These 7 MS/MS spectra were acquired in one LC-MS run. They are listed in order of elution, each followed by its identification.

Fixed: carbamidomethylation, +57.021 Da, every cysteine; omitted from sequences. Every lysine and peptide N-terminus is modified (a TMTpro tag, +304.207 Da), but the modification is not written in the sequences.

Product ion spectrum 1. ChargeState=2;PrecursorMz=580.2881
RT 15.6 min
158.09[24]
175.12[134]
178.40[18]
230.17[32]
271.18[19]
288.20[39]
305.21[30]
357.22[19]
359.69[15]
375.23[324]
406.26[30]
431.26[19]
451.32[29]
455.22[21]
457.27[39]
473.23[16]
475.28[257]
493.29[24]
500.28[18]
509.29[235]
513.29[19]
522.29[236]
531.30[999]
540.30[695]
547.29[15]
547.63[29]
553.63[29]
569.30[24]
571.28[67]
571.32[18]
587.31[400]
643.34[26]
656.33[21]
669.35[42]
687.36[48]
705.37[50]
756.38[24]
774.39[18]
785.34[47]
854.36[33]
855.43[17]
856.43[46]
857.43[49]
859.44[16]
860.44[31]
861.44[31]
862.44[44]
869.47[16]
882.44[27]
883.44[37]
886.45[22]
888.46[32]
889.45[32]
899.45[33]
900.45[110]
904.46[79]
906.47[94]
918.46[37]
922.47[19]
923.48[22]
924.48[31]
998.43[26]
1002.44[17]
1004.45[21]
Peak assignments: 175.12 (y1) | 288.20 (y2) | 375.23 (y3) | 587.31 (y5) | 406.26 (b1) | 785.34 (b4) | 158.09 (y1-NH3) | 271.18 (y2-NH3) | 357.22 (y3-H2O) | 473.23 (y4-NH3) | 569.30 (y5-H2O) | 656.33 (y6-H3PO4) | 475.28 (b2-H3PO4) | 687.36 (b4-H3PO4) | 774.39 (b5-H3PO4) | 854.36 (b5-H2O) | 531.30 (precursor-H3PO4^2+) | 571.28 (precursor-H2O^2+) | 305.21 (tag ion)
ID: TS(ph)PDSLR, probability 99%
Mods: phosphorylation on S2
Precursor mass error: +0.9 ppm
Bond coverage: 5 of 6
Order not fixed by the main ion series: P3-D4

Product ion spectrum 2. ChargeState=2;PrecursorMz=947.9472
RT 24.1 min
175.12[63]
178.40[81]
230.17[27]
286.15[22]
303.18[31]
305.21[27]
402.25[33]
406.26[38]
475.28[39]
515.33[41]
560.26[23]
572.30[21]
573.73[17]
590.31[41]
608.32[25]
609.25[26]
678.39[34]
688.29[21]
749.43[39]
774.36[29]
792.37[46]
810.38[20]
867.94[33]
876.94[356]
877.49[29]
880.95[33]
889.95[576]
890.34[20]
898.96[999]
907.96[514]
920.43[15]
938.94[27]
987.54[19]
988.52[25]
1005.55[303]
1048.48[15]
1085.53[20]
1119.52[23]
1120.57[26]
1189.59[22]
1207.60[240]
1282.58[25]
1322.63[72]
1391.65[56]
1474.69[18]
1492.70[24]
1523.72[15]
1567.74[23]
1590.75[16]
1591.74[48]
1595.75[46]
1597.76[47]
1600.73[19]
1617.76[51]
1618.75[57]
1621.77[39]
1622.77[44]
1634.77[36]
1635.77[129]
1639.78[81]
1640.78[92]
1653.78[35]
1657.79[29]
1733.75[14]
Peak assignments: 175.12 (y1) | 303.18 (y2) | 402.25 (y3) | 515.33 (y4) | 678.39 (y5) | 749.43 (y6) | 877.49 (y7) | 1005.55 (y8) | 1120.57 (y9) | 1207.60 (y10) | 1322.63 (y11) | 406.26 (b1) | 688.29 (b3) | 890.34 (b5) | 286.15 (y2-NH3) | 988.52 (y8-NH3) | 1189.59 (y10-H2O) | 1391.65 (y12-H3PO4) | 475.28 (b2-H3PO4) | 590.31 (b3-H3PO4) | 792.37 (b5-H3PO4) | 920.43 (b6-H3PO4) | 1048.48 (b7-H3PO4) | 1119.52 (b8-H3PO4) | 1282.58 (b9-H3PO4) | 898.96 (precursor-H3PO4^2+) | 938.94 (precursor-H2O^2+) | 305.21 (tag ion)
ID: TS(ph)DSDQQAYLVQR, probability 98%
Mods: phosphorylation on S2
Precursor mass error: +0.2 ppm
Bond coverage: 12 of 12
Taxon: Homo sapiens
Order not fixed by the main ion series: none

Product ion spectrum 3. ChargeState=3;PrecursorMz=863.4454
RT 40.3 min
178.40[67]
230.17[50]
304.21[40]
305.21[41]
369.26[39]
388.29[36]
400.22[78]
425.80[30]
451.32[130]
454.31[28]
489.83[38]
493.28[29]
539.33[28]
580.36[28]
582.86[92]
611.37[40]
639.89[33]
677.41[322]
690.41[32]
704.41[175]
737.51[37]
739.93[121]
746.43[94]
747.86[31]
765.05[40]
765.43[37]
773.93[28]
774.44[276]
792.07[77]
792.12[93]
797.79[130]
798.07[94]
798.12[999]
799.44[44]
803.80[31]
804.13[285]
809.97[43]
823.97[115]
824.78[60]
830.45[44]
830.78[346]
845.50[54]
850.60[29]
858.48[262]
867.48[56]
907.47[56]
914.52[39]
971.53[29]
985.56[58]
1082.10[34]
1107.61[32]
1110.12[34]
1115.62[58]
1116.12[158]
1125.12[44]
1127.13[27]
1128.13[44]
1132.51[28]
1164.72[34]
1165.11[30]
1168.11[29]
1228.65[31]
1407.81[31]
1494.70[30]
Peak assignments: 451.32 (y1) | 580.36 (y2) | 677.41 (y3) | 737.51 (b1) | 369.26 (b1^2+) | 850.60 (b2) | 425.80 (b2^2+) | 454.31 (b3^2+) | 489.83 (b4^2+) | 1164.72 (b6) | 582.86 (b6^2+) | 611.37 (b7^2+) | 639.89 (b8^2+) | 1407.81 (b9) | 704.41 (b9^2+) | 739.93 (b10^2+) | 746.43 (y4-H3PO4) | 845.50 (y5-H3PO4) | 774.44 (b11-H3PO4^2+) | 823.97 (b12-H3PO4^2+) | 907.47 (b13-H3PO4^2+) | 830.78 (precursor-H3PO4^3+) | 305.21 (tag ion)
ID: KLGAGEGGEAS(ph)VS(ph)PEK, probability 99%
Mods: phosphorylation on S11 and phosphorylation on S13
Precursor mass error: +1.0 ppm
Bond coverage: 12 of 15
Taxon: Homo sapiens
Order not fixed by the main ion series: G5-E6, S11-S13

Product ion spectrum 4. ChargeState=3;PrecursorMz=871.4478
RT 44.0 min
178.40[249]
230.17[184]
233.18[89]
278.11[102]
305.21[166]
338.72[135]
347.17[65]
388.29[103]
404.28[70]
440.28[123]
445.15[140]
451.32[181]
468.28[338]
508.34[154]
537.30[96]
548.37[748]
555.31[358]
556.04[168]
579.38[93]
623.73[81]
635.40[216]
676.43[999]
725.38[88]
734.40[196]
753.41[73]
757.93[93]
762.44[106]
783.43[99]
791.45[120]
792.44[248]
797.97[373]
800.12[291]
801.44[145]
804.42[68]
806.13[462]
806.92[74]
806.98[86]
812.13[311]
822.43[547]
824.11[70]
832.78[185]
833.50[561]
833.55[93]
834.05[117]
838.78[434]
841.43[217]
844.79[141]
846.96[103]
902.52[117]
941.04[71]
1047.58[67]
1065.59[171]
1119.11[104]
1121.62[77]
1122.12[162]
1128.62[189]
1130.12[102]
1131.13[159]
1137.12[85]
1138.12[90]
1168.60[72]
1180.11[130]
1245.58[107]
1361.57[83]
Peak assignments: 451.32 (y1) | 548.37 (y2) | 635.40 (y3) | 833.50 (y5) | 846.96 (y9^2+) | 468.28 (b1) | 555.31 (b2) | 753.41 (b4) | 725.38 (b7^2+) | 806.92 (b8^2+) | 902.52 (y6-H3PO4) | 1065.59 (y7-H3PO4) | 797.97 (y9-H3PO4^2+) | 537.30 (b2-H2O) | 822.43 (b5-H3PO4) | 757.93 (b8-H3PO4^2+) | 841.43 (b9-H3PO4^2+) | 440.28 (a1) | 838.78 (precursor-H3PO4^3+) | 305.21 (tag ion)
ID: YSPTS(ph)PKYS(ph)PTSPK, probability 99%
Mods: phosphorylation on S5 and phosphorylation on S9
Precursor mass error: +2.2 ppm
Bond coverage: 10 of 13
Taxon: Homo sapiens
Order not fixed by the main ion series: P3-T4, P6-K7, P10-T11

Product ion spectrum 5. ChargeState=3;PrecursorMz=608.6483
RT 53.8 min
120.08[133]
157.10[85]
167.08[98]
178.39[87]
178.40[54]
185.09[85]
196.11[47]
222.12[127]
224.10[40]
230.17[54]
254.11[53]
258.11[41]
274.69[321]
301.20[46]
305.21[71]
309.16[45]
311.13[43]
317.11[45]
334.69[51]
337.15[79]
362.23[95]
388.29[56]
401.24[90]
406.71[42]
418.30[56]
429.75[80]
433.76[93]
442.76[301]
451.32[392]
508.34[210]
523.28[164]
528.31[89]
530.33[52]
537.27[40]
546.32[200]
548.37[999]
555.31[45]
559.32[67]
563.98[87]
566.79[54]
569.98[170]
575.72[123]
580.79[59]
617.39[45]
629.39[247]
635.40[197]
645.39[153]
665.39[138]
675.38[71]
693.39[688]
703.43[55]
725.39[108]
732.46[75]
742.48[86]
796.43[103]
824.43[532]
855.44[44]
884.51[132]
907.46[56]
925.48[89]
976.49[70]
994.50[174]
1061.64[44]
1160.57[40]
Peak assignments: 451.32 (y1) | 548.37 (y2) | 274.69 (y2^2+) | 635.40 (y3) | 732.46 (y4) | 362.23 (b1) | 546.32 (b3) | 693.39 (b4) | 824.43 (b5) | 925.48 (b6) | 617.39 (y3-H2O) | 401.24 (y5-H3PO4^2+) | 528.31 (b3-H2O) | 675.38 (b4-H2O) | 907.46 (b6-H2O) | 994.50 (b7-H3PO4) | 665.39 (a4) | 796.43 (a5) | 157.10 (internal-PS-CO) | 167.08 (internal-PS-H2O) | 185.09 (internal-PS) | 120.08 (imm F) | 305.21 (tag ion)
ID: GPSFMTS(ph)PSPK, probability 95%
Mods: phosphorylation on S7
Precursor mass error: +2.5 ppm
Bond coverage: 9 of 10
Taxon: Homo sapiens
Order not fixed by the main ion series: P2-S3

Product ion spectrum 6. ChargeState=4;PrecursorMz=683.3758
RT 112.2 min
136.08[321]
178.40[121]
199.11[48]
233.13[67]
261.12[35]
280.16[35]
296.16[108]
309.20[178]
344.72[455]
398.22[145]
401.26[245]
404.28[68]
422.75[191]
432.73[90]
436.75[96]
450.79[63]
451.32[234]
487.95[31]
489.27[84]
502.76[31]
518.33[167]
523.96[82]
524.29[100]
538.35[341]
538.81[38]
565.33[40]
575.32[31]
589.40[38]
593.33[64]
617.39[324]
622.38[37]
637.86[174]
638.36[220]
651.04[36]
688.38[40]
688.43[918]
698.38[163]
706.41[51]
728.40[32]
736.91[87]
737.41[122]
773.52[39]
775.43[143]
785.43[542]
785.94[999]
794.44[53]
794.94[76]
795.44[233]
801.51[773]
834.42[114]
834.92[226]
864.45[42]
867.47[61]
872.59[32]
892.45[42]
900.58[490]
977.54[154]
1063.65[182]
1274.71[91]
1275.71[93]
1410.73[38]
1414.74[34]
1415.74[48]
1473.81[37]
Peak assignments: 451.32 (y1) | 538.35 (y2) | 698.38 (y3) | 795.44 (y4) | 398.22 (y4^2+) | 834.42 (y12^2+) | 404.28 (b1) | 518.33 (b2) | 617.39 (b3) | 688.43 (b4) | 801.51 (b5) | 900.58 (b6) | 1063.65 (b7) | 864.45 (y5-H3PO4) | 432.73 (y5-H3PO4^2+) | 977.54 (y6-H3PO4) | 489.27 (y6-H3PO4^2+) | 538.81 (y7-H3PO4^2+) | 1274.71 (y9-H3PO4) | 637.86 (y9-H3PO4^2+) | 688.38 (y10-H3PO4^2+) | 736.91 (y11-H3PO4^2+) | 785.43 (y12-H3PO4^2+) | 589.40 (a3) | 773.52 (a5) | 872.59 (a6) | 199.11 (internal-PT) | 233.13 (internal-YP-CO) | 261.12 (internal-YP) | 296.16 (internal-PPT) | 593.33 (internal-PPTPTV) | 136.08 (imm Y) | 638.36 (y9-H3PO4^2+ isotope) | 737.41 (y11-H3PO4^2+ isotope) | 785.94 (y12-H3PO4^2+ isotope) | 834.92 (y12^2+ isotope) | 1275.71 (y9-H3PO4 isotope)
ID: VNVALVYPPTPTVIS(ph)PCSK, probability 99%
Mods: phosphorylation on S15
Precursor mass error: +0.6 ppm
Bond coverage: 11 of 18
Taxon: Homo sapiens
Order not fixed by the main ion series: P8-S15

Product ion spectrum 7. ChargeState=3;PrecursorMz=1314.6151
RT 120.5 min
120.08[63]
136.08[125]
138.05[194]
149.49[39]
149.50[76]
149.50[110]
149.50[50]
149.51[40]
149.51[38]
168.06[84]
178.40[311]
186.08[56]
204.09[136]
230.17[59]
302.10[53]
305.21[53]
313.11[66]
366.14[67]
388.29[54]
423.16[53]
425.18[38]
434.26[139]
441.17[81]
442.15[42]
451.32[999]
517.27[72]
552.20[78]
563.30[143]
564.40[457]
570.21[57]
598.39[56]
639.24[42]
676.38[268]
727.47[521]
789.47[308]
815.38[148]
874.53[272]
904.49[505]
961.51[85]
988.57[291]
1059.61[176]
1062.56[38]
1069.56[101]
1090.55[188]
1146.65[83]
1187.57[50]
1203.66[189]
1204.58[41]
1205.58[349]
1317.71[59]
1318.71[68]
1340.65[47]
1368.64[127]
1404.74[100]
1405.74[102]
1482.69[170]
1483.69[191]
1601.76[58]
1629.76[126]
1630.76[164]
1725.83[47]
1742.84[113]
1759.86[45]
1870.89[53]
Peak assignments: 451.32 (y1) | 564.40 (y2) | 727.47 (y3) | 874.53 (y4) | 988.57 (y5) | 1059.61 (y6) | 1146.65 (y7) | 1203.66 (y8) | 1317.71 (y9) | 1404.74 (y10) | 434.26 (b1) | 563.30 (b2) | 676.38 (b3) | 789.47 (b4) | 904.49 (b5) | 961.51 (b6) | 1090.55 (b7) | 1205.58 (b8) | 1368.64 (b9) | 1482.69 (b10) | 1629.76 (b11) | 1742.84 (b12) | 1870.89 (b13) | 1187.57 (b8-H2O) | 1725.83 (b12-NH3) | 1062.56 (a7) | 1340.65 (a9) | 1601.76 (a11) | 302.10 (internal-DGE) | 425.18 (internal-YNF) | 120.08 (imm F) | 136.08 (imm Y) | 305.21 (tag ion) | 1318.71 (y9 isotope) | 1405.74 (y10 isotope) | 1483.69 (b10 isotope) | 1630.76 (b11 isotope)
ID: EELLDGEDYNFLQGAS(ph)DQESNGSANFYIK, probability 95%; EELLDGEDYNFLQGASDQES(ph)NGSANFYIK, probability 5%
The peaks do not settle the modification site.
Mods: phosphorylation on S16
Precursor mass error: +1.5 ppm
Bond coverage: 23 of 28
Taxon: Homo sapiens
Order not fixed by the main ion series: G14-E19

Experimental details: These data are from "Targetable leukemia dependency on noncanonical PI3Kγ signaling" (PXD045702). Organism: Homo sapiens. The digesting enzyme was trypsin. Fragmentation: HCD; instrument: Orbitrap Fusion Lumos.